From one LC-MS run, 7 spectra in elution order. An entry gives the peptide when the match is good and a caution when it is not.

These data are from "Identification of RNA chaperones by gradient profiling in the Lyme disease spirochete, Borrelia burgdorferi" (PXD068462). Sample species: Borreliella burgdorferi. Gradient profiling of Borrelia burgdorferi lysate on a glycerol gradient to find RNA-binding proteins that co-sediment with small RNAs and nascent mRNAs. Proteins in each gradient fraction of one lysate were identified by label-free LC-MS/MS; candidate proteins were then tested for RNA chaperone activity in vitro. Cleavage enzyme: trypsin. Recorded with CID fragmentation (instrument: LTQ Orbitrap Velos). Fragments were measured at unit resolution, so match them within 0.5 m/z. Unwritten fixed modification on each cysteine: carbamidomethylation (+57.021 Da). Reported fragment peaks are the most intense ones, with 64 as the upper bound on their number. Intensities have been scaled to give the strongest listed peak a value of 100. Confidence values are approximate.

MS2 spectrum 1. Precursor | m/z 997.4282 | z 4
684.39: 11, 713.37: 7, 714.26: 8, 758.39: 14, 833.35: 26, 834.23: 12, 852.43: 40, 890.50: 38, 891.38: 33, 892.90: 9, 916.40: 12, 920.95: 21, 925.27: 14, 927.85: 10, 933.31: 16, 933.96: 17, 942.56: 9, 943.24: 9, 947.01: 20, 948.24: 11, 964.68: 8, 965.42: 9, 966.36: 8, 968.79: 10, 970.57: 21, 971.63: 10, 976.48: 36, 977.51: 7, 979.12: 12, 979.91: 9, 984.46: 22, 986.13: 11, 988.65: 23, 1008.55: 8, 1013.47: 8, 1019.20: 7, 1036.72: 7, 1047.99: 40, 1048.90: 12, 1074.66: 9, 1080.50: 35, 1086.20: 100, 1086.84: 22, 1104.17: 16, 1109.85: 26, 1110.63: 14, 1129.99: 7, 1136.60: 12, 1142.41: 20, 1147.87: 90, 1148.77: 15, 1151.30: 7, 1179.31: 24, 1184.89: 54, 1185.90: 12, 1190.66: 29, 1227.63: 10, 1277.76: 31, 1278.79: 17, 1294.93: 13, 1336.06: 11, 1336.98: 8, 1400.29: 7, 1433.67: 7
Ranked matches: {"DSSQQNANSQQEN[Deamidated]GPQSNTSEEGKEADYEVVDEDKK picked at isotope +1": "25%", "DSSQQNAN[Deamidated]SQQENGPQSNTSEEGKEADYEVVDEDKK picked at isotope +1": "10%", "DSSQQN[Deamidated]ANSQQENGPQSNTSEEGKEADYEVVDEDKK picked at isotope +1": "5%"}
Labelled peaks, taking the likeliest candidate: 1136.60 is y20++; 833.35 is y22+++; 1277.76 is y23++; 852.43 is y23+++; 890.50 is y24+++; 976.48 is y26+++; 1047.99 is y28+++; 1086.20 is y29+++; 1147.87 is y31+++; 713.37 is b7-H2O; 714.26 is b7-NH3

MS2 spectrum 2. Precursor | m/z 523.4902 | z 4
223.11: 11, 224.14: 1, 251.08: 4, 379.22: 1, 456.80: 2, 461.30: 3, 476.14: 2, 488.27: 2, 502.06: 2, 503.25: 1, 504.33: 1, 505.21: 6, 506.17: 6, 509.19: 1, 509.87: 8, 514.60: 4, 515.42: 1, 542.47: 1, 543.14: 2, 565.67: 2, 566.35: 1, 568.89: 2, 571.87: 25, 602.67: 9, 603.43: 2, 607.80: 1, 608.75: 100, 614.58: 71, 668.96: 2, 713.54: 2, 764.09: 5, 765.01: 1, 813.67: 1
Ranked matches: {"SYQSVTCQ[Deamidated]VTHEGHTVEK": "85%", "SYQ[Deamidated]SVTCQVTHEGHTVEK": "5%"}
These differ only in where the modification sits.
Labelled peaks, taking the likeliest candidate: 713.54 is y12++; 764.09 is y13++; 509.87 is y13+++; 571.87 is y15+++; 614.58 is y16+++; 668.96 is y17+++; 251.08 is b2; 223.11 is a2

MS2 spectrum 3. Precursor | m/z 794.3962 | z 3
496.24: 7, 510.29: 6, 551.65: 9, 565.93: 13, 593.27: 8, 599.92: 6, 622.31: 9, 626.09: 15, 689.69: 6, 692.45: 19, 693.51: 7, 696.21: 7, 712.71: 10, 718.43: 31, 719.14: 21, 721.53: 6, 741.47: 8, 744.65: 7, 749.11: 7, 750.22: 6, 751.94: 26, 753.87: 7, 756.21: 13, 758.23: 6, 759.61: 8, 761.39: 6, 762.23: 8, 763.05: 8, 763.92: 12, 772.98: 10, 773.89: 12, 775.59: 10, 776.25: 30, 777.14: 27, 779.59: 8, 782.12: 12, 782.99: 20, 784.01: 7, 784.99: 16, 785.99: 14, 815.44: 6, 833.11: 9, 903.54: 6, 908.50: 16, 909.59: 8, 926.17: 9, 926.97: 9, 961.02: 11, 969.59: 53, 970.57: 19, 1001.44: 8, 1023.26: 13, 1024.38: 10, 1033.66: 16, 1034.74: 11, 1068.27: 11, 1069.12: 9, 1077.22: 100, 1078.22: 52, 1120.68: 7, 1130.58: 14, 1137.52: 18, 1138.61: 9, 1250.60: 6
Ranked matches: {"NISKSGEVSVELNDTDSSAATKK picked at isotope +1": "90%"}
Labelled peaks: 692.45 is y7; 908.50 is y9; 1137.52 is y11; 1250.60 is y12; 626.09 is y12++; 833.11 is y16++; 926.17 is y18++; 969.59 is y19++; 1033.66 is y20++; 1077.22 is y21++; 718.43 is y21+++; 815.44 is b8; 1001.44 is b10; 1130.58 is b11; 565.93 is b11++; 622.31 is b12++; 693.51 is y7 iso1; 909.59 is y9 iso1; 1138.61 is y11 iso1

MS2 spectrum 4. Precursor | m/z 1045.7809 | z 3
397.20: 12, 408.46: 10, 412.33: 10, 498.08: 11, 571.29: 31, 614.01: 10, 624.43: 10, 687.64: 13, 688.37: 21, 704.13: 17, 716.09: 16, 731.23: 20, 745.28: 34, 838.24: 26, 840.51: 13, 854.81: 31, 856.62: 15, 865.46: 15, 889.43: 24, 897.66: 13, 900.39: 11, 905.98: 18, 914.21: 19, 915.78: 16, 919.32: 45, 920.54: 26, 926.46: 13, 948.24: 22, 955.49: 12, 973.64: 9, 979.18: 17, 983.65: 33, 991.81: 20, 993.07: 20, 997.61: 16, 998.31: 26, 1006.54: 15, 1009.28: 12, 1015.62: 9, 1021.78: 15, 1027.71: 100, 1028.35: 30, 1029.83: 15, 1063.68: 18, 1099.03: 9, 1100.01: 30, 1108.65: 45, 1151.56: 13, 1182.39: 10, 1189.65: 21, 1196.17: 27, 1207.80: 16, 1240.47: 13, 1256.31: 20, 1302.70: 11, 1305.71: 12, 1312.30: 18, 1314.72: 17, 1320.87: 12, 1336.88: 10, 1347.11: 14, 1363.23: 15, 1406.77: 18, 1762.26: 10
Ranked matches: {"SDEYNSHDEYTCQVAQGSGSPVVQSFSR picked at isotope +1": "75%", "SDEYNSHDEYTCQ[Deamidated]VAQGSGSPVVQSFSR": "5%", "SDEYNSHDEYTCQVAQ[Deamidated]GSGSPVVQSFSR": "5%"}
Labelled peaks, taking the likeliest candidate: 624.43 is y5; 919.32 is y8; 1006.54 is y9; 1063.68 is y10; 1207.80 is y12; 1406.77 is y14; 704.13 is y14++; 897.66 is y17++; 1029.83 is y19++; 1151.56 is y21++; 1320.87 is y24++; 1240.47 is b10; 900.39 is b15++; 993.07 is b17++; 1108.65 is b20++; 1256.31 is b23++; 1189.65 is y12-H2O; 955.49 is b16-H2O++; 1027.71 is b18-H2O++; 948.24 is b8 or y18++

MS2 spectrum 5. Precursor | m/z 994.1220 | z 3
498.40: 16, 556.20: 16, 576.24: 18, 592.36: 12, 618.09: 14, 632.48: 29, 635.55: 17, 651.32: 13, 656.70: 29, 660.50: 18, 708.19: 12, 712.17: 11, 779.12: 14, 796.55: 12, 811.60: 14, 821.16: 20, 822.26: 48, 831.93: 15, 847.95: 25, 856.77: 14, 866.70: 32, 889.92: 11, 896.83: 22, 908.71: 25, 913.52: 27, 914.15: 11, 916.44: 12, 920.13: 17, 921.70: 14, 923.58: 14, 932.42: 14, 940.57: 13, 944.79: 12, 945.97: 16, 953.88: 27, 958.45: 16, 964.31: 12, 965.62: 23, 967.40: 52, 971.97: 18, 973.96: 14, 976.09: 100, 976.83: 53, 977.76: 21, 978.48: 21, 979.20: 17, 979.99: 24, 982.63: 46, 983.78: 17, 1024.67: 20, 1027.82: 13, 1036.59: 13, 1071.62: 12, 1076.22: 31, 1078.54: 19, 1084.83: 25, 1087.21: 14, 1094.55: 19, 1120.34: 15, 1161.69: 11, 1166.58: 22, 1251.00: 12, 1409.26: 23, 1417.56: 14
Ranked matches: {"NNNNVKEVSDSVQEDGLNDLYNNQEK picked at isotope +1": "30%"}
Labelled peaks: 632.48 is y5; 889.92 is y15++; 556.20 is b5; 979.20 is b18++; 1036.59 is b19++

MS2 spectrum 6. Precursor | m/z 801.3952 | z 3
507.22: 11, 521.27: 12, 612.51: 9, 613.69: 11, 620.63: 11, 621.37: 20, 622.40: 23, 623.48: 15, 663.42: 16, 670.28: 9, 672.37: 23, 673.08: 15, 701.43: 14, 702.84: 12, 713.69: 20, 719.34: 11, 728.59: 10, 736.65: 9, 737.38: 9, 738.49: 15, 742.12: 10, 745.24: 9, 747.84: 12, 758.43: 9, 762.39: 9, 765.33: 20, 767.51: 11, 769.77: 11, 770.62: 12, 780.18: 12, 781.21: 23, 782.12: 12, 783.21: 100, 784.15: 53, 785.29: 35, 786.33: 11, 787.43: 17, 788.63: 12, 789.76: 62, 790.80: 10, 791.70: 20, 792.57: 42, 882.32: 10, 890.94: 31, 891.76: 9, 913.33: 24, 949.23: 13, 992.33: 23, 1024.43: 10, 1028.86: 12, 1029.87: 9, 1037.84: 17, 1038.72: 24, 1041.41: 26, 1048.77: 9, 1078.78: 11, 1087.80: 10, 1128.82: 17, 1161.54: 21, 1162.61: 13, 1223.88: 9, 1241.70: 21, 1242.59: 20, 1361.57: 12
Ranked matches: {"DLVFTKENTITVQQYN[Deamidated]SN[Deamidated]GTK": "90%", "DLVFTKENTITVQQ[Deamidated]YNSN[Deamidated]GTK": "5%"}
These differ only in where the modification sits.
Labelled peaks, taking the likeliest candidate: 507.22 is y5; 913.33 is y8; 1041.41 is y9; 521.27 is y9++; 621.37 is y11++; 728.59 is y13++; 1087.80 is y19++; 1161.54 is b10; 890.94 is b15++; 1024.43 is y9-NH3; 672.37 is b12-H2O++; 1162.61 is b10 iso1

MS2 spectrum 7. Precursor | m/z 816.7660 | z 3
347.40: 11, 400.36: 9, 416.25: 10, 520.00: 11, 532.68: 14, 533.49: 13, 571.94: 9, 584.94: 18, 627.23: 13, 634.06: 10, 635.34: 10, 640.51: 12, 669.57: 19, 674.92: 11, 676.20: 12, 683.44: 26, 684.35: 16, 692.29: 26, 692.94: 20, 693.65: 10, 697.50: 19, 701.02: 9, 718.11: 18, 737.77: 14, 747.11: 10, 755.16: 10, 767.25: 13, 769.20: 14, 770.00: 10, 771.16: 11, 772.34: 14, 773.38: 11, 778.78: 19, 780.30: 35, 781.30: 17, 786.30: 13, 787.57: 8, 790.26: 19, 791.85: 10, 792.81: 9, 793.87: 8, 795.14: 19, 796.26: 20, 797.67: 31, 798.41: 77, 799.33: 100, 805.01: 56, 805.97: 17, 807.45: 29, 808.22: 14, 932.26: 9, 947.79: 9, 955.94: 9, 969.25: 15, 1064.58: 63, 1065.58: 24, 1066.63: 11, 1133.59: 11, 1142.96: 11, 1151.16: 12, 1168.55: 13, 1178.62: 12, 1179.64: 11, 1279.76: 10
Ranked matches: {"LVGQVAKNQMVTNPENTIYSIK picked at isotope +1": "35%"}
Labelled peaks: 347.40 is y3; 1064.58 is y9; 1178.62 is y10; 1279.76 is y11; 640.51 is y11++; 1168.55 is b11; 584.94 is b11++; 635.34 is b12++; 692.29 is b13++; 805.01 is b15++; 1151.16 is b21++; 1065.58 is y9 iso1